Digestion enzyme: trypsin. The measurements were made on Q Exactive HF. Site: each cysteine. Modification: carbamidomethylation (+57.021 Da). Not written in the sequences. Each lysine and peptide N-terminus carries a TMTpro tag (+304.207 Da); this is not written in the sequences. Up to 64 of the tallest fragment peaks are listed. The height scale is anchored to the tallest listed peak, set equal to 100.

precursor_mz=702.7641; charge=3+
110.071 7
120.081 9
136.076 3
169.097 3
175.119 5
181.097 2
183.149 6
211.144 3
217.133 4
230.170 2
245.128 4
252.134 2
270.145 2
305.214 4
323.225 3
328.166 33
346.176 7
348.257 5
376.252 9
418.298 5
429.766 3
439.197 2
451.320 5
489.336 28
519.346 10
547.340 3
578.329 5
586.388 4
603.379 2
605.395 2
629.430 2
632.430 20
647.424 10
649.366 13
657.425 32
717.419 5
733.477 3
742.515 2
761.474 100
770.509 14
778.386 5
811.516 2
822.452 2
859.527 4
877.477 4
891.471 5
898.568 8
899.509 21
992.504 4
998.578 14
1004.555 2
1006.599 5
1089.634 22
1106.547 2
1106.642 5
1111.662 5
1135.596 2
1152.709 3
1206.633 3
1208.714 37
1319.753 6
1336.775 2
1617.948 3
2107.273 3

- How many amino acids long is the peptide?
  Peptide length = 16 residues.

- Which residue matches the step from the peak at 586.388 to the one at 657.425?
  Peak-to-peak difference 71.037; matches alanine (A), residue mass 71.037.

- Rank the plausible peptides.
  1. AIPALQPIVHDLFVLR, probability 0.99

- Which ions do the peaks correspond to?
  1208.71 = y10+, 657.43 = b4+, 489.34 = b2+, 899.51 = y7+, 998.58 = y8+, 770.51 = b5+, 647.42 = y5+, 376.25 = b1+, 120.08 = F immonium, 898.57 = b6+, 110.07 = H immonium, 1319.75 = y11-NH3+, 183.15 = int(IP-CO), 1111.66 = y9+, 175.12 = y1+, 348.26 = a1+, 305.21 = cleaved tag, 586.39 = b3+, 211.14 = int(IP), 169.10 = int(PA), 1617.95 = y14+, 742.52 = a5+, 629.43 = a4+, 1336.78 = y11+

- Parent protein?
  Huntingtin (Htt, P51111), residues 1509 to 1524.

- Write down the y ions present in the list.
  y1, y5, y7, y8, y9, y10, y11 and y14.

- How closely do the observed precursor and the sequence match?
  Calculated m/z: 702.7635; error: +0.9 ppm.

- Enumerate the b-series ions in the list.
  b1, b2, b3, b4, b5 and b6.